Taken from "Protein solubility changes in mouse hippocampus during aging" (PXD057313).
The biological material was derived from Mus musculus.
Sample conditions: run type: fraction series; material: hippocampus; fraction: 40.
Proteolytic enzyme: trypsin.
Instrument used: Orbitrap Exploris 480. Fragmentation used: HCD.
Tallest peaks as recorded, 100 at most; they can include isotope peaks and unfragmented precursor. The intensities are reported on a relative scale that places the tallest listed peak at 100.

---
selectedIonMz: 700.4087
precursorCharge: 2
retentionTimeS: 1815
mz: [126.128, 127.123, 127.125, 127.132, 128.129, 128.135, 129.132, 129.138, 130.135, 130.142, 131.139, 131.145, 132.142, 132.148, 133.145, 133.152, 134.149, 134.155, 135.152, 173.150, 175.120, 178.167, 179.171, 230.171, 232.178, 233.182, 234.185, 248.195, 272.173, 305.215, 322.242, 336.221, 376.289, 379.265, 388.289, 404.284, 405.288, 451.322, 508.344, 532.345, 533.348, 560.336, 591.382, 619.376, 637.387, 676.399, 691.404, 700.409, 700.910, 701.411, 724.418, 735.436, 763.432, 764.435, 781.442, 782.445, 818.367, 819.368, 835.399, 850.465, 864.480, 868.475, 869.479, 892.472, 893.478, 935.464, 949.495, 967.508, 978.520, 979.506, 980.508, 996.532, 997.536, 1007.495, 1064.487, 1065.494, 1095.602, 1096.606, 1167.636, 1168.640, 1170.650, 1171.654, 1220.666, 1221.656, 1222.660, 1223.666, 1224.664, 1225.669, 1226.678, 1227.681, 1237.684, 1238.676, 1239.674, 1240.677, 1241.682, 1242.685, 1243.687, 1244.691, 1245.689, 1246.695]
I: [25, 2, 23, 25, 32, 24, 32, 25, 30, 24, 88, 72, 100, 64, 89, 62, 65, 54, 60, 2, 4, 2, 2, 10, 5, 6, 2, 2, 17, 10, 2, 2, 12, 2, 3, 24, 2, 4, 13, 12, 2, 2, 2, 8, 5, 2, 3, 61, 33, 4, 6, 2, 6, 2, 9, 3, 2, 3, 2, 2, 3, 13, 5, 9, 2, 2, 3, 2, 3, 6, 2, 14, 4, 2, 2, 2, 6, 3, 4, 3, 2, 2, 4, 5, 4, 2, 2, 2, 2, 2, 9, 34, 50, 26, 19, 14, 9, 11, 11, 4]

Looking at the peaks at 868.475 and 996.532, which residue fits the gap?
For a gap of 128.057, the match is glutamine (Q), with residue mass 128.059.

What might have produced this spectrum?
{"[+304.2071]-VQSGSEGK[+304.2071]": 0.99}

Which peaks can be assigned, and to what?
| m/z | ion |
|---|---|
| 451.322 | y1 |
| 508.344 | y2 |
| 637.387 | y3 |
| 724.418 | y4 |
| 781.442 | y5 |
| 868.475 | y6 |
| 996.532 | y7 |
| 404.284 | b1 |
| 532.345 | b2 |
| 619.376 | b3 |
| 676.399 | b4 |
| 763.432 | b5 |
| 892.472 | b6 |
| 949.495 | b7 |
| 850.465 | y6-H2O |
| 978.520 | y7-H2O |
| 979.506 | y7-NH3 |
| 376.289 | a1 |
| 591.382 | a3 |
| 735.436 | a5 |
| 864.480 | a6 |
| 691.404 | precursor-H2O^2 |
| 700.409 | precursor^2 |
| 305.215 | intact tag |
| 126.128 | tag reporter |
| 127.123 | tag reporter |
| 127.125 | tag reporter |
| 127.132 | tag reporter |
| 128.129 | tag reporter |
| 128.135 | tag reporter |
| 129.132 | tag reporter |
| 129.138 | tag reporter |
| 130.135 | tag reporter |
| 130.142 | tag reporter |
| 131.139 | tag reporter |
| 131.145 | tag reporter |
| 132.142 | tag reporter |
| 132.148 | tag reporter |
| 133.145 | tag reporter |
| 133.152 | tag reporter |
| 134.149 | tag reporter |
| 134.155 | tag reporter |
| 135.152 | tag reporter |
| 405.288 | b1 isotope |
| 533.348 | b2 isotope |
| 700.910 | precursor^2 isotope |
| 701.411 | precursor^2 2nd isotope |
| 764.435 | b5 isotope |
| 782.445 | y5 isotope |
| 869.479 | y6 isotope |
| 893.478 | b6 isotope |
| 980.508 | y7-NH3 isotope |
| 997.536 | y7 isotope |

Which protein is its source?
E3 SUMO-protein ligase RanBP2 (Ranbp2, Q9ERU9), residues 2402 to 2409.

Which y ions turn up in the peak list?
y1, y2, y3, y4, y5, y6 and y7.

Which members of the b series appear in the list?
b1, b2, b3, b4, b5, b6 and b7.